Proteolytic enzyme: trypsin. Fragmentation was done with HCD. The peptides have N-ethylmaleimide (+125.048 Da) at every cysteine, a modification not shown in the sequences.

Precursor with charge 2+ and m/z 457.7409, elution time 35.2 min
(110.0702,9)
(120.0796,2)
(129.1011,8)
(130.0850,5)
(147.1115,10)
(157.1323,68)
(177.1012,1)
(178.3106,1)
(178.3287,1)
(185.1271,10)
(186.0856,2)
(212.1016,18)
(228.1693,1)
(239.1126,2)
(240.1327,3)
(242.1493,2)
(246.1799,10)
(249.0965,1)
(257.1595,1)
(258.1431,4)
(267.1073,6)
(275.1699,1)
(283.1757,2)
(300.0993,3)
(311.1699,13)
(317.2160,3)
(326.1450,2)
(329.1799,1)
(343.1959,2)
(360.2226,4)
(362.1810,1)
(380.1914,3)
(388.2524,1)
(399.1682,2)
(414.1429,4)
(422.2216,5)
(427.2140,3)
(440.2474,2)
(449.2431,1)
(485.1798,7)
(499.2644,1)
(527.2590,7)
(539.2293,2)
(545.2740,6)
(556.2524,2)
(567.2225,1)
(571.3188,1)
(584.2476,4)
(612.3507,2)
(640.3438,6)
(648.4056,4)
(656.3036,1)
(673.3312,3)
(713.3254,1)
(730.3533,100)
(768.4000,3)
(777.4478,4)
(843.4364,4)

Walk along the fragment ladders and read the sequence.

The precursor appears at m/z 457.7409 with charge 2+; its neutral mass is 913.467 Da.

y-ion ladder, read starting at the C-terminus, from H2O plus a proton (19.018):
y1 147.1115: +128.0937 = K
y2 246.1799: +99.0684 = V
y3 317.2160: +71.0361 = A
y4 545.2740: +228.0580 = C(+125.05)
y5 673.3312: +128.0572 = Q
y6 730.3533: +57.0221 = G
y7 843.4364: +113.0831 = L/I
Difference between MH+ and the last y ion: 71.04 = A

With a proton (1.007) as the starting point, the b ladder from the N-terminus reads:
b2 185.1271: +184.1198 = a gap, perhaps A + L/I
b3 242.1493: +57.0222 = G

Match = AIGQCAVK, mass (calc.) = 913.469 Da. The ladders do not distinguish L from I.

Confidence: almost certain, 99%
What each peak is:
- y(1)-H2O, 129.10
- y(1)-NH3, 130.09
- y(1), 147.11
- a(2), 157.13
- b(2), 185.13
- internal GQ, 186.09
- y(2)-H2O, 228.17
- b(3), 242.15
- y(2), 246.18
- internal CA, 300.10
- y(3), 317.22
- internal CAV, 399.17
- internal GQC, 414.14
- y(7)++, 422.22
- internal GQCA, 485.18
- y(4), 545.27
- y(5)-NH3, 656.30
- y(5), 673.33
- y(6)-NH3, 713.33
- y(6), 730.35
- y(7), 843.44
Another precursor seems to contribute: HELFLQK, charge 2, m/z 457.76; its peaks: b(2) 267.11, y(2) 275.17, b(3) 380.19, y(3) 388.25, b(4) 527.26, b(5) 640.34, y(5) 648.41, b(6) 768.40, y(6) 777.45